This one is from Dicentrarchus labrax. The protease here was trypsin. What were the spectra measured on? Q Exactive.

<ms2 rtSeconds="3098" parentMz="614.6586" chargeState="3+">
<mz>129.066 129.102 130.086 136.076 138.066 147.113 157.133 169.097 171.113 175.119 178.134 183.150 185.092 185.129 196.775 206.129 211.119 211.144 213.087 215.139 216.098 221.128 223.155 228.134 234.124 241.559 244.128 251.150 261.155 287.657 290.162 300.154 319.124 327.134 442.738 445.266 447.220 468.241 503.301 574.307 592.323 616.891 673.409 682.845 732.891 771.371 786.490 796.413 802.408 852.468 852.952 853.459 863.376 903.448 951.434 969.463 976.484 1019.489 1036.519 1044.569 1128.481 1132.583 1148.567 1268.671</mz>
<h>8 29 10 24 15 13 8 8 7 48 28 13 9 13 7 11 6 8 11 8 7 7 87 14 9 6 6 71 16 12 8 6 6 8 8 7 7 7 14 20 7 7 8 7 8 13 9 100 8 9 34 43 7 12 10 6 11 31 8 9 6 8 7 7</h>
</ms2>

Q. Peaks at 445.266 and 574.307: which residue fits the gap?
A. The gap equals 129.041 and corresponds to glutamate (E), which has a residue mass of 129.043.

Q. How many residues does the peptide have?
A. Peptide length = 16 residues.

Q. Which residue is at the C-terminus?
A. Arginine, i.e. R.

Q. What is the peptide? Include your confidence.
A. HLGAVNTITFVDENRR, 0.99

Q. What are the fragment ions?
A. 129.07 is GA internal | 171.11 is LG internal | 175.12 is y1 | 215.14 is TI internal | 216.10 is NT internal | 223.16 is a2 | 228.13 is GAV internal | 251.15 is b2 | 287.66 is y4 2+ | 290.16 is b3-H2O | 445.27 is y3 | 468.24 is y7 2+ | 574.31 is y4 | 592.32 is b6 | 682.85 is y11 2+ | 771.37 is y6-NH3 | 796.41 is y14 2+ | 852.95 is y15 2+ | 853.46 is y15 2+ M+1 | 1019.49 is y8-NH3 | 1036.52 is y8 | 1132.58 is y9-NH3 | 1268.67 is b12

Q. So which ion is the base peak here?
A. Ion y14 2+ is the peak at m/z 796.413: the last 14 residues (GAVNTITFVDENRR), charge 2+.

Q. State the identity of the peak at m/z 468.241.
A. m/z 468.241 is due to y7 2+, that is, the last 7 residues (FVDENRR), charge 2+.

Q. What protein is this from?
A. Pre-mRNA-processing factor 17 (cdc40, A0A8C4EX37), residues 446 to 461.